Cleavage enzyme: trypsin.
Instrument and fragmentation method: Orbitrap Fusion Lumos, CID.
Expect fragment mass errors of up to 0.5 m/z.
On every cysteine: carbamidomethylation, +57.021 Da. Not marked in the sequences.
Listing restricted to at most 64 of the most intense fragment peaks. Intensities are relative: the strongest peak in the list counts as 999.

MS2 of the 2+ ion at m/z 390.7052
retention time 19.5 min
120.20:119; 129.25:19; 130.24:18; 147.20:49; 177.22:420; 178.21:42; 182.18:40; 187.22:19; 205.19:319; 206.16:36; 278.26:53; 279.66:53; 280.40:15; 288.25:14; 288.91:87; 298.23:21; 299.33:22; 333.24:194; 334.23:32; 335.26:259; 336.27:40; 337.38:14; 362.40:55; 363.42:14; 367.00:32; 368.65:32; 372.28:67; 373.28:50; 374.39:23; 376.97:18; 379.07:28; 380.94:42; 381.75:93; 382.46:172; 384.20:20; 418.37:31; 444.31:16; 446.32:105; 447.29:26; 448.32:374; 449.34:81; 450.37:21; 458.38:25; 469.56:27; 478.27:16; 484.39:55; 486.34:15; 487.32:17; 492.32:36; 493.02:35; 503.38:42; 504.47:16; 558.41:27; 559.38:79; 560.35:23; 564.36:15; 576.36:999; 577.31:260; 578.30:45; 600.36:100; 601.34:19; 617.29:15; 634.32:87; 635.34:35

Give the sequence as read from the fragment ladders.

Charge 2+ and m/z 390.7052 put the neutral mass of the precursor at 779.396 Da.

y ions, from the C-terminus, starting at water plus a proton (19.018):
y1 147.20: +128.18 = K/Q
y2 278.26: +131.06 = M
y3 335.26: +57.00 = G
y4 448.32: +113.06 = L/I
y5 576.36: +128.04 = K/Q
Last y ion to MH+: 204.04 = possibly F + G, or G + M(+15.99) (order not shown)

b series, read from the N-terminus, beginning at a proton (1.007):
b2 205.19: +204.18 = possibly F + G, or G + M(+15.99) (order not shown)
b3 333.24: +128.05 = K/Q
b4 446.32: +113.08 = L/I
b5 503.38: +57.06 = G
b6 634.32: +130.94 = M
Spacing between the final b ion and MH+ minus water: 128.07 = K/Q

So far the sequence reads {204.18}(K/Q)LGM(K/Q), with masses in place of the unread parts. Read L as L or I.

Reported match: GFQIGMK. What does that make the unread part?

204.18 = GF (calculated 204.090)
Whole peptide: calculated 779.400 Da, measured 779.396.

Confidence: firm
Peaks accounted for:
120.20	immonium F
147.20	y1+
177.22	a2+
205.19	b2+
278.26	y2+
288.91	y5++
333.24	b3+
335.26	y3+
381.75	precursor-H2O++
418.37	a4+
446.32	b4+
447.29	b4+ isotope
448.32	y4+
449.34	y4+ isotope
503.38	b5+
504.47	b5+ isotope
558.41	y5-H2O+
559.38	y5-NH3+
560.35	y5-NH3+ isotope
576.36	y5+
577.31	y5+ isotope
634.32	b6+
635.34	b6+ isotope